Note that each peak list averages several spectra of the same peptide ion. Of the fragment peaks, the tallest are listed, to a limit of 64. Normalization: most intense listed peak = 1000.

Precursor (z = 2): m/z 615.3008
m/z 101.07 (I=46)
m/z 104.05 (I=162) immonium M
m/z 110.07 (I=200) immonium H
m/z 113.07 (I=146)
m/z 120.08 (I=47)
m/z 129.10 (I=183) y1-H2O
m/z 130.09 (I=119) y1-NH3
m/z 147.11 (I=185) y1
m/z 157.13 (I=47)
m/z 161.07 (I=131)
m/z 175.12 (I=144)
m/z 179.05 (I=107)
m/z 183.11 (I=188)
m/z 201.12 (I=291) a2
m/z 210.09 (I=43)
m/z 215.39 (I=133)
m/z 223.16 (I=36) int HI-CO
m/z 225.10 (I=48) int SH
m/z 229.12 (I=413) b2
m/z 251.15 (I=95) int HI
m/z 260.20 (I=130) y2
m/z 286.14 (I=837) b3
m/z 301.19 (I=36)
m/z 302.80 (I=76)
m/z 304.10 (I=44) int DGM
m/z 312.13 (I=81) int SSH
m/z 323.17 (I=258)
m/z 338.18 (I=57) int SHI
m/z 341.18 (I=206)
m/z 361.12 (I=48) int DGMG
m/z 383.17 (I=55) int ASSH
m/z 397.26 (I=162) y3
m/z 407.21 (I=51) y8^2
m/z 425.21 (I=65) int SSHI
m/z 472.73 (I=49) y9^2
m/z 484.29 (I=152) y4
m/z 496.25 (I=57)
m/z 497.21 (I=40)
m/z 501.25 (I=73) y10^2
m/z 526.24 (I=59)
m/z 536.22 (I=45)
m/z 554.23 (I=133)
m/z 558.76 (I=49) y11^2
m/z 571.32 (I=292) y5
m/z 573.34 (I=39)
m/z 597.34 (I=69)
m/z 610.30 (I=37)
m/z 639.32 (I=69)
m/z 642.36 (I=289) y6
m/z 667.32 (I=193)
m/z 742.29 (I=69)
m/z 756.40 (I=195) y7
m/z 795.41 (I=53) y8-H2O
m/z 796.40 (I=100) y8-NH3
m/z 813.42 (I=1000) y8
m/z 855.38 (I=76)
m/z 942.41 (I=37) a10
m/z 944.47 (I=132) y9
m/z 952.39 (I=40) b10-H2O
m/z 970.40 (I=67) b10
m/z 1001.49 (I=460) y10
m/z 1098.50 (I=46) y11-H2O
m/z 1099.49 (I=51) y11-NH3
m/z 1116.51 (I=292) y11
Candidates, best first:
1. LDGMGNASSHIK - high, 99%
Mods: none
Molecular formula: C50H84N16O18S
Matched intensity: 73%
Cleavages seen: 11 of 11
Order not fixed by the main ion series: none

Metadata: Species sampled: Escherichia coli. Fragmented using HCD.